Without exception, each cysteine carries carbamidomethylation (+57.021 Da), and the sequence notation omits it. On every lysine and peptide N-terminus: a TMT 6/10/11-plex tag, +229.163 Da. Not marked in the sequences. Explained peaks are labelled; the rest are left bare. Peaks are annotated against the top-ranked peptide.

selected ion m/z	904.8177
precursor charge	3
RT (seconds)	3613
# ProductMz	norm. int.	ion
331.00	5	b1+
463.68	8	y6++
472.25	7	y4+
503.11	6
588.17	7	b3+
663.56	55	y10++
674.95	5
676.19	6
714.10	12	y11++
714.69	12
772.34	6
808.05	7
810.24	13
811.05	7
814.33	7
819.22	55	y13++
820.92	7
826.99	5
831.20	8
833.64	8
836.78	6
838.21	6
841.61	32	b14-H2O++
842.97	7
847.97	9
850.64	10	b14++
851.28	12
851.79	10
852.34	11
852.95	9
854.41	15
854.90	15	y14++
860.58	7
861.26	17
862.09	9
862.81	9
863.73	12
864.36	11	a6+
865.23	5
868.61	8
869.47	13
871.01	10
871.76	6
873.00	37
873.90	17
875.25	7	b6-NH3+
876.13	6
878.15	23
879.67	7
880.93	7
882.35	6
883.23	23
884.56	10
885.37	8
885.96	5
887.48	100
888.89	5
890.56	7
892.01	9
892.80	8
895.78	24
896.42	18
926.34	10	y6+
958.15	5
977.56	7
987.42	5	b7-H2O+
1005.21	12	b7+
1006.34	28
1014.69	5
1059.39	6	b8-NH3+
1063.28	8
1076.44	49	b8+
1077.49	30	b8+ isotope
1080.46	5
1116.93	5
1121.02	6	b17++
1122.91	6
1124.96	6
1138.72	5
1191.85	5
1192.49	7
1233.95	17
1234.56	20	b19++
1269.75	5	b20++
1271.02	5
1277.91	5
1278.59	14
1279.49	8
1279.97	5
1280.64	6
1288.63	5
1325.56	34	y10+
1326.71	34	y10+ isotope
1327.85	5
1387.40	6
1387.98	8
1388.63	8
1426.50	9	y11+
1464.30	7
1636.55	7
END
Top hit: TQESCGIAPLTPSQSPKPEAR
How sure: firm, 99%
PTMs: only the fixed ones; Chemical formula: C110[13C]8H196N30[15N]2O38S; Monoisotopic mass: 2711.4318 Da; Precursor error: -0.2 ppm; Cleavages seen: 11 of 20; From protein: Heat shock 70 kDa protein 12B (Hspa12b, Q9CZJ2); Protein positions: 32-52; Organism: Mus musculus; Residues whose order the peaks leave open: Q2-E3, S4-I7, P9-L10, P12-Q14, P16-K17, P18-E19

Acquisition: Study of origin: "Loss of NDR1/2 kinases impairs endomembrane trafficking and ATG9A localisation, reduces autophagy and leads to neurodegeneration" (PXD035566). Sample organism: Mus musculus. Sample details: strain: C57BL/6J background; material: hippocampus; time: postnatal day 20; extract: total proteome (phospho-enrichment flow-through), high-pH reversed-phase fraction; tmt mix: 5 control and 5 Ndr1/2 double knockout hippocampi; fraction: high-pH fraction 4. Protease: trypsin. Acquisition details: instrument Orbitrap Eclipse, fragmentation CID. Fragment masses are of low resolution, good to about 0.5 m/z.